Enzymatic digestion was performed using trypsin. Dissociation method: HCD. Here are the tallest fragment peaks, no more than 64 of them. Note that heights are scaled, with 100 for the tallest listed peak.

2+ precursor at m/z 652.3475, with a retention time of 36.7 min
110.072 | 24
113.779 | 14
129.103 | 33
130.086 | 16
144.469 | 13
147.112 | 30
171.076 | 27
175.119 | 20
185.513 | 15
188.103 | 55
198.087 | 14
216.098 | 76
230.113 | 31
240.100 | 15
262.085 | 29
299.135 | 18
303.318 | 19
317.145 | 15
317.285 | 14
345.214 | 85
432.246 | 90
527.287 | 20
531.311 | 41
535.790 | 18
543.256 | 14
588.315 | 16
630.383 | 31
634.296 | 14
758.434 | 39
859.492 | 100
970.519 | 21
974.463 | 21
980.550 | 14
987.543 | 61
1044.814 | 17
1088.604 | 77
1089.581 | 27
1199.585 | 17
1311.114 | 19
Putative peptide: NTTQTQVVSPTK, very high
Calculated mass: 1302.6779 Da | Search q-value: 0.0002 | Precursor neutral mass: 1302.680 Da | Residues the ladder does not order: N1-T2, P10-T11
Explained peaks:
ion	m/z
y8	859.492
y4	432.246
y3	345.214
y10	1088.604
b2	216.098
y9	987.543
a2	188.103
y5	531.311
y7	758.434
y1-H2O	129.103
y6	630.383
int(TQ)	230.113
y1	147.112
y9-NH3	970.519
y10-H2O 2+	535.790
b3-H2O	299.135
y1-NH3	130.086
b3	317.145
b2-H2O	198.087